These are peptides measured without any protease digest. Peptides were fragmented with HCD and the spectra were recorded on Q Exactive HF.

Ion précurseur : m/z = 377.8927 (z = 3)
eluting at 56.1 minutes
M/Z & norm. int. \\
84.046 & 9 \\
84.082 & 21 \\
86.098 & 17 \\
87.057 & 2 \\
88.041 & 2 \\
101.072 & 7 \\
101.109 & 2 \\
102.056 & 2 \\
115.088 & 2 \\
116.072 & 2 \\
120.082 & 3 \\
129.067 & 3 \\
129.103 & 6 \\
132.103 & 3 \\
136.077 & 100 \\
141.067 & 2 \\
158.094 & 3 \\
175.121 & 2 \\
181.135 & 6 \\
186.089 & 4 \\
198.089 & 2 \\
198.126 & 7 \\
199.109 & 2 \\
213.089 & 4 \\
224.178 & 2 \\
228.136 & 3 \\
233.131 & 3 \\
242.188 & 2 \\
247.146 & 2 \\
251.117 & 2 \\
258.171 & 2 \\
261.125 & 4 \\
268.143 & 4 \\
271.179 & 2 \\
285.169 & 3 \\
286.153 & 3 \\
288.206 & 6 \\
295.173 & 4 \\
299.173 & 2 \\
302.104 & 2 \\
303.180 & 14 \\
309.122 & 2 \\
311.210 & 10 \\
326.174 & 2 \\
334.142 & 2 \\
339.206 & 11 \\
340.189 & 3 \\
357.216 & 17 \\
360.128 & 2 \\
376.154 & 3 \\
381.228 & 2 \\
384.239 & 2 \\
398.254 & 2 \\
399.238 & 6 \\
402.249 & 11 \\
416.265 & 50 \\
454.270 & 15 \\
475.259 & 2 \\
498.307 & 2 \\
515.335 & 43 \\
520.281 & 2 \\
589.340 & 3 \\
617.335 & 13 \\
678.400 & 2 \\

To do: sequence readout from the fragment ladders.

The precursor's neutral mass is 1130.656 Da, given m/z 377.8927 and charge 3+.

y ions, from the C-terminus, starting at water plus a proton (19.018):
y1 132.103: +113.085 = L/I
y2 288.206: +156.103 = R
y3 416.265: +128.059 = Q
y4 515.335: +99.070 = V
y5 678.400: +163.065 = Y
Step from the last y ion to MH+: 453.26 = a gap, not read here

b series read N-terminus first; origin at a proton (1.007):
b2 242.188: +241.181 = possibly K + L/I (order not shown)
b3 357.216: +115.028 = D
b4 454.270: +97.054 = P
b5 617.335: +163.065 = Y

So far the sequence reads (241.181 Da)DPYVQRL, with masses in place of the unread parts. I and L are not distinguished.

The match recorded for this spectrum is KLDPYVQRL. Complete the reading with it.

- KL: calculated 241.179, observed 241.181
Calculated mass 1130.645 Da; observed 1130.656 Da.

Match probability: 0.99
Ion assignments:
84.046	immonium Q-17
84.082	immonium K-17
86.098	immonium L/I
88.041	immonium D
101.072	immonium Q
101.109	a1
132.103	y1
136.077	immonium Y
213.089	int DP
224.178	b2-18
228.136	int VQ
233.131	int PY-28
242.188	b2
258.171	y4^2+
261.125	int PY
271.179	y2-17
285.169	int QR
288.206	y2
326.174	int LDP
339.206	b3-18
340.189	b3-17
357.216	b3
376.154	int DPY
384.239	int VQR
398.254	y3-18
399.238	y3-17
416.265	y3
454.270	b4
498.307	y4-17
515.335	y4
589.340	a5
617.335	b5
678.400	y5